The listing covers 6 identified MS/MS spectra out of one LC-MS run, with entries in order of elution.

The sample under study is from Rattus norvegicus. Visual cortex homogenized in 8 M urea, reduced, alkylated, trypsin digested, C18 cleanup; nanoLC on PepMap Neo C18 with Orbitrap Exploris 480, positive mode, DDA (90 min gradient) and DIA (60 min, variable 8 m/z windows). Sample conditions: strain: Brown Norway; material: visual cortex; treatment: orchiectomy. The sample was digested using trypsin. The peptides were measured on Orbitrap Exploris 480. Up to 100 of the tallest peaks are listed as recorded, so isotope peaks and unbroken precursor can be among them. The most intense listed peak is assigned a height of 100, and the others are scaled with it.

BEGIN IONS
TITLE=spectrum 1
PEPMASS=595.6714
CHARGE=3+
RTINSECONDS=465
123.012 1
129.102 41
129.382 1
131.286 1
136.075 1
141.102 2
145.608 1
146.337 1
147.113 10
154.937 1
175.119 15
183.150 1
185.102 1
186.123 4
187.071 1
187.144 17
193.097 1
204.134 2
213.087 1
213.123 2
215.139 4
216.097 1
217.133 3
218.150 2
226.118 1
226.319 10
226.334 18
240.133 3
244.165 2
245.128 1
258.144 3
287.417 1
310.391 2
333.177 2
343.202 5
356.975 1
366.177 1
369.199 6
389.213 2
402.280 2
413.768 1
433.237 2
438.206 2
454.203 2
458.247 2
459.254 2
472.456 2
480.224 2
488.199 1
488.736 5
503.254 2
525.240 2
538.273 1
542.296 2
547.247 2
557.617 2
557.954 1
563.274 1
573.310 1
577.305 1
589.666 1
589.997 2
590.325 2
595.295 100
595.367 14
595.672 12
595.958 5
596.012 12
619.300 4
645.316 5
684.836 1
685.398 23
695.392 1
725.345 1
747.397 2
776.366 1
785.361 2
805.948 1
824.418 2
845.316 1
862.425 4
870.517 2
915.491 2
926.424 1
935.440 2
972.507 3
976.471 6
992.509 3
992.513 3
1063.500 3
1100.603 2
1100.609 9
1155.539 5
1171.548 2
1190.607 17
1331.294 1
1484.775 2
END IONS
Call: RPTTTKTEGKPADVKR
Conf.: 90%
PTMs: none
Molecular formula: C75H133N25O25
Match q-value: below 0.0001
Protein match: Microtubule-associated protein 4 (Map4, Q5M7W5)
Stretches of unproven order: R1-K6, T7-E8, P11-D13, V14-K15
Ions assigned:
175.119 → y1
402.280 → y3
870.517 → y8
685.398 → b6
343.202 → b6(2+)
915.491 → b8
458.247 → b8(2+)
972.507 → b9
1100.603 → b10
805.948 → b15(2+)
542.296 → b10-NH3(2+)
589.666 → parent-H2O(3+)
589.997 → parent-NH3(3+)
595.672 → parent(3+)
596.012 → parent(3+) isotope

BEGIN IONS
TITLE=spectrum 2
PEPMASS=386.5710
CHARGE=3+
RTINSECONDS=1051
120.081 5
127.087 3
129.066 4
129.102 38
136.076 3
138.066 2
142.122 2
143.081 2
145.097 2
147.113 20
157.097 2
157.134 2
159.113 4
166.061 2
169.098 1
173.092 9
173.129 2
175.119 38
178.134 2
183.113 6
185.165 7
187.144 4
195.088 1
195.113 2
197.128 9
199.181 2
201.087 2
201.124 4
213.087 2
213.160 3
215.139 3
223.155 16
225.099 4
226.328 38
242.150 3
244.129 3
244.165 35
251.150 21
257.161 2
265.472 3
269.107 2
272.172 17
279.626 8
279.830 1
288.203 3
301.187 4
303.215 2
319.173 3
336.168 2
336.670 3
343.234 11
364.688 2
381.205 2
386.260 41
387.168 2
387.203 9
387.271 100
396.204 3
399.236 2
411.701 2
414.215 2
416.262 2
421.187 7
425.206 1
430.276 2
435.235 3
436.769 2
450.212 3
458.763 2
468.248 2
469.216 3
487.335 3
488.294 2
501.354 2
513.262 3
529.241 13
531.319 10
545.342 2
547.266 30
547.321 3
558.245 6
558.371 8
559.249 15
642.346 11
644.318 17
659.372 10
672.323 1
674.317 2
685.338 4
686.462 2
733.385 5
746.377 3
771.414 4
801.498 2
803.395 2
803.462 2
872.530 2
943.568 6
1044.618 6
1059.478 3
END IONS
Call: LTAADKAAIRK
Conf.: 90%
PTMs: none
Molecular formula: C50H92N16O15
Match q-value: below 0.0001
Protein match: Phosphatase and actin regulator 1 (Phactr1, P62024)
Stretches of unproven order: A8-I9
Ions assigned:
147.113 → y1
303.215 → y2
487.335 → y4
558.371 → y5
686.462 → y6
801.498 → y7
872.530 → y8
436.769 → y8(2+)
943.568 → y9
1044.618 → y10
215.139 → b2
129.102 → y1-H2O
197.128 → b2-H2O
187.144 → a2
Probably mixed in: AGPPMGSR (2+), giving b2 129.066, y1 175.119, y3 319.173, y4 450.212, y5 547.266, y6 644.318

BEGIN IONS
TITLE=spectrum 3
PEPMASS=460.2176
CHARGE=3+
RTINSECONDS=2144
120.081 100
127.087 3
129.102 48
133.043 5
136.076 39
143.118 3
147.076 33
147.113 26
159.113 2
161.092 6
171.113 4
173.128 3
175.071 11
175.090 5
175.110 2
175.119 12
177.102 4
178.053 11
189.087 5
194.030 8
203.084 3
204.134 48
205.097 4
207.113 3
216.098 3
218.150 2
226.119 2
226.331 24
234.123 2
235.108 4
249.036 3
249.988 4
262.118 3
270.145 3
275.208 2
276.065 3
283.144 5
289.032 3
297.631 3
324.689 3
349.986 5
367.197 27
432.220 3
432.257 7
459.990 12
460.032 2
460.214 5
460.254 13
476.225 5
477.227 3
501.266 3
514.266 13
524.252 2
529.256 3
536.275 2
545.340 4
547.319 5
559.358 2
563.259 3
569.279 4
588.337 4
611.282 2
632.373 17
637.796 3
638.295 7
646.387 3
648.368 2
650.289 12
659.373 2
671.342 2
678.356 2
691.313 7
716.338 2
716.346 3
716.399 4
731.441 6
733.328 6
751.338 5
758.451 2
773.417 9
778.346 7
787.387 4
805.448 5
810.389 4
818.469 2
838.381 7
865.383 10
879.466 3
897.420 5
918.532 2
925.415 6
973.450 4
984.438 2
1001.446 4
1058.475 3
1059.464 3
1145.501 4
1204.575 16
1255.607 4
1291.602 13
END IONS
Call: SSFRGDTNFYGK
Conf.: 99%
PTMs: none
Molecular formula: C61H87N17O20
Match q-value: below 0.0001
Protein match: Methylmalonate-semialdehyde/malonate-semialdehyde dehydrogenase [acylating], mitochondrial (Aldh6a1, Q02253)
Stretches of unproven order: R4-D6
Ions assigned:
147.113 → y1
204.134 → y2
367.197 → y3
514.266 → y4
529.256 → y9(2+)
1204.575 → y10
1291.602 → y11
175.071 → b2
650.289 → b6
751.338 → b7
865.383 → b8
129.102 → y1-H2O
611.282 → y5-NH3
637.796 → y11-NH3(2+)
733.328 → b7-H2O
147.076 → a2
460.214 → parent(3+)
207.113 → internal SF-CO
216.098 → internal TN
234.123 → internal NF-CO
235.108 → internal SF
262.118 → internal NF
476.225 → internal FRGD
120.081 → imm(F)
136.076 → imm(Y)
477.227 → internal FRGD isotope

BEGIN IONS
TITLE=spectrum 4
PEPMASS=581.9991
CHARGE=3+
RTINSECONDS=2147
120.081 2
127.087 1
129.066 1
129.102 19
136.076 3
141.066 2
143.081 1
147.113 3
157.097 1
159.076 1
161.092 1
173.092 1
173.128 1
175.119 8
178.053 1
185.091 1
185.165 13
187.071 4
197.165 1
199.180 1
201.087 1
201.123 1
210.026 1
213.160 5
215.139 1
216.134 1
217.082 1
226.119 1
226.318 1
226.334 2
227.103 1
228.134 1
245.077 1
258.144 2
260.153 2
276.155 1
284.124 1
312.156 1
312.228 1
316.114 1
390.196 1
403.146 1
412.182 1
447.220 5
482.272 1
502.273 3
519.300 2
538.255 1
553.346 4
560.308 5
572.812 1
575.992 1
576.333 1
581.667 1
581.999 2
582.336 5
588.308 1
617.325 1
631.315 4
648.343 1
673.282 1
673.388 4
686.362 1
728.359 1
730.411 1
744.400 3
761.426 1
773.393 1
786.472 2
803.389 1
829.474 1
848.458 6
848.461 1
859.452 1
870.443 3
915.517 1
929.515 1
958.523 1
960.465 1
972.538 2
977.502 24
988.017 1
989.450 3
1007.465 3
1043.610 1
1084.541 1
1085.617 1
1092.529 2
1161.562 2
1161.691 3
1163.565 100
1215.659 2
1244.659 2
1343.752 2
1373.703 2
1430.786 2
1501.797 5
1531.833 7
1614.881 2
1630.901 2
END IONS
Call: LVTSKGDKELLIGNEK
Conf.: 99%
PTMs: none
Molecular formula: C76H134N20O26
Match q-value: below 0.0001
Stretches of unproven order: G6-D7
Ions assigned:
147.113 → y1
276.155 → y2
390.196 → y3
447.220 → y4
560.308 → y5
673.388 → y6
786.472 → y7
915.517 → y8
1043.610 → y9
1215.659 → y11
1343.752 → y12
1430.786 → y13
1531.833 → y14
1630.901 → y15
213.160 → b2
829.474 → b8
958.523 → b9
129.102 → y1-H2O
258.144 → y2-H2O
185.165 → a2
575.992 → parent-H2O(3+)
581.999 → parent(3+)

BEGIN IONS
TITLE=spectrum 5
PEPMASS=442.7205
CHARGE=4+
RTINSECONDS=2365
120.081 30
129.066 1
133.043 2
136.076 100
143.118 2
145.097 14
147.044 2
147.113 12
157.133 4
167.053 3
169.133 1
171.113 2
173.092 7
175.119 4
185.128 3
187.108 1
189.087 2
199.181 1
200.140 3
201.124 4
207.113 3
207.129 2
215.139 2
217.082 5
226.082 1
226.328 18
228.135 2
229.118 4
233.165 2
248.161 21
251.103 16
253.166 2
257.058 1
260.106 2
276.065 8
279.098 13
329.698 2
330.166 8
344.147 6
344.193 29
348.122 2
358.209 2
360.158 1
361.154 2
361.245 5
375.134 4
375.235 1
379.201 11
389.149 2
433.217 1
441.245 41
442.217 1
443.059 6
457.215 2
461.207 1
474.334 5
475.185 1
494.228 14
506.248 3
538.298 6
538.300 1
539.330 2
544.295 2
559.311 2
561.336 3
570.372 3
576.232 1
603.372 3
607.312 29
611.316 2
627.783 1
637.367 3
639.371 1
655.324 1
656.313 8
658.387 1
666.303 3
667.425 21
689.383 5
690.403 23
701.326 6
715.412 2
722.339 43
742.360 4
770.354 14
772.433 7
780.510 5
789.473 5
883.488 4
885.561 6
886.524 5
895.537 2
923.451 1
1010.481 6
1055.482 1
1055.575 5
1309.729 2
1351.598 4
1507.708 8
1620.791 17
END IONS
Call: FLRPEDSTRPSC[Carbamidomethyl]FR
Conf.: 90%
PTMs: carbamidomethylation on C12
Molecular formula: C76H118N24O23S
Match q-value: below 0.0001
Protein match: Phosphoribosylformylglycinamidine synthase (Pfas, D4AB17)
Stretches of unproven order: E5-D6, T8-R9, P10-F13
Ions assigned:
175.119 → y1
666.303 → y5
923.451 → y7
1010.481 → y8
627.783 → y10(2+)
1351.598 → y11
1507.708 → y12
1620.791 → y13
233.165 → a2
120.081 → imm(F)
133.043 → imm(C(cam))
Probably mixed in: YDIDMTK (2+), giving y1 147.113, y2 248.161, b2 279.098, y3 379.201, y4 494.228, y5 607.312, y6 722.339

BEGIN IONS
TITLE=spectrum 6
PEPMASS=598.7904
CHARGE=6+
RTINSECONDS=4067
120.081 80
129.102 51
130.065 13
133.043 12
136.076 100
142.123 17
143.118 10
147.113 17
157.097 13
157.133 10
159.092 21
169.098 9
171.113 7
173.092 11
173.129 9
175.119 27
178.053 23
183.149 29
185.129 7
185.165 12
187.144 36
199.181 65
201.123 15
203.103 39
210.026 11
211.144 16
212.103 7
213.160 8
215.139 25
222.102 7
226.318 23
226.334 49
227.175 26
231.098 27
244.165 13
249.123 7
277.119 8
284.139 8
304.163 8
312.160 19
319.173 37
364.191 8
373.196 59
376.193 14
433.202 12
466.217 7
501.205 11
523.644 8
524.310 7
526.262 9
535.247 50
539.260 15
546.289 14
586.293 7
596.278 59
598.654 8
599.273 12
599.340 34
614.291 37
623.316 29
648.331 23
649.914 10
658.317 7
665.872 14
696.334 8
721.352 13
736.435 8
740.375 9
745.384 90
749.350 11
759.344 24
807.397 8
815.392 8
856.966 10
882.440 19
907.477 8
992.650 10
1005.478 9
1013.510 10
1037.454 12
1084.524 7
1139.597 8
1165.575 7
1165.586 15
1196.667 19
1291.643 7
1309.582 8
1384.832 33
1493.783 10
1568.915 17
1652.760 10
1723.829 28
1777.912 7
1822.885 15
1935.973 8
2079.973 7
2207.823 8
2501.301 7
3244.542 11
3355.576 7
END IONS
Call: LTEAC[Carbamidomethyl]AHLRDPDC[Carbamidomethyl]LLVATDRDPWHPLTDGSR
Conf.: 90%
PTMs: carbamidomethylation on C5 and carbamidomethylation on C13
Molecular formula: C152H239N47O50S2
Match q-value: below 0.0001
Protein match: Chronophin (Pdxp, Q8VD52)
Stretches of unproven order: L1-T2, A4-L14, A17-D21, P22-W23, T27-D28, G29-S30
Ions assigned:
175.119 → y1
319.173 → y3
535.247 → y5
648.331 → y6
745.384 → y7
373.196 → y7(2+)
882.440 → y8
1165.575 → y10
1723.829 → y15
1822.885 → y16
3244.542 → y28
215.139 → b2
1652.760 → b14
364.191 → y7-H2O(2+)
3355.576 → y29-H2O
187.144 → a2
133.043 → imm(C(cam))
159.092 → imm(W)